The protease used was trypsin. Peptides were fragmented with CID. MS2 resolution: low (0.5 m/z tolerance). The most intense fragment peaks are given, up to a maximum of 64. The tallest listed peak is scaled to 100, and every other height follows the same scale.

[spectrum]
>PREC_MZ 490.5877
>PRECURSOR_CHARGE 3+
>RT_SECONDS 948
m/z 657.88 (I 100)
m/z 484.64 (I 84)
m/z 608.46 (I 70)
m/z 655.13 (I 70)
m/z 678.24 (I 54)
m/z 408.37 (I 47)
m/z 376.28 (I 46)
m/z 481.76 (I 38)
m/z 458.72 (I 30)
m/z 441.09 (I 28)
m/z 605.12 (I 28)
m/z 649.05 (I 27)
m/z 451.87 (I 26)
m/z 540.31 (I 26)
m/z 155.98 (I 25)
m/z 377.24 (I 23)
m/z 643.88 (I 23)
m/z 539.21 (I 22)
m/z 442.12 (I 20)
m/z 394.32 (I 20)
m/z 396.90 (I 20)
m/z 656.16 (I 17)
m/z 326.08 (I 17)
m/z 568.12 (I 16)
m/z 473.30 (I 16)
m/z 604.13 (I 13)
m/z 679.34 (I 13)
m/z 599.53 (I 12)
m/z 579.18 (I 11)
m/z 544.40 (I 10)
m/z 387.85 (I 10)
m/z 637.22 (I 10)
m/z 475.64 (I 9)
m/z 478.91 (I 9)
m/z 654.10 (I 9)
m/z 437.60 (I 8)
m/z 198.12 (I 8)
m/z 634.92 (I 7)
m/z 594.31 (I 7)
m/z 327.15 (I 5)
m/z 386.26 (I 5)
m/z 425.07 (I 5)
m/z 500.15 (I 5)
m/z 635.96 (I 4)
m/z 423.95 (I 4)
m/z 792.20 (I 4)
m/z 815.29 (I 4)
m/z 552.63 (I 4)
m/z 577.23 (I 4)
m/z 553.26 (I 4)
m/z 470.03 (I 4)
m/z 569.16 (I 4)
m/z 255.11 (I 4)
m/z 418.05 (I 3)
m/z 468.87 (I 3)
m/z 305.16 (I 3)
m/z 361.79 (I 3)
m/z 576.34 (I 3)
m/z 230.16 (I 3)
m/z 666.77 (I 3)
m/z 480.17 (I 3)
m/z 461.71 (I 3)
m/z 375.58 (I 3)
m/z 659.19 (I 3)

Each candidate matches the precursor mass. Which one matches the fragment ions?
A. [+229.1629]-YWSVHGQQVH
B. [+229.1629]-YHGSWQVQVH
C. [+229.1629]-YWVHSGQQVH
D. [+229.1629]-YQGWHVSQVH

Candidate C, [+229.1629]-YWVHSGQQVH. Per candidate, the matched b and y ions number 11 for A, 7 for B, 16 for C and 9 for D.

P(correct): 0.99
Explained peaks:
155.98 y1
255.11 y2
396.90 y7++
408.37 b4++
451.87 b5++
480.17 b6++
484.64 precursor-H2O+++
539.21 y9++
544.40 b7++
568.12 y5
569.16 y5 isotope
579.18 b2
608.46 b8++
655.13 y6
656.16 y6 isotope
657.88 b9++
678.24 b3
679.34 b3 isotope
792.20 y7
815.29 b4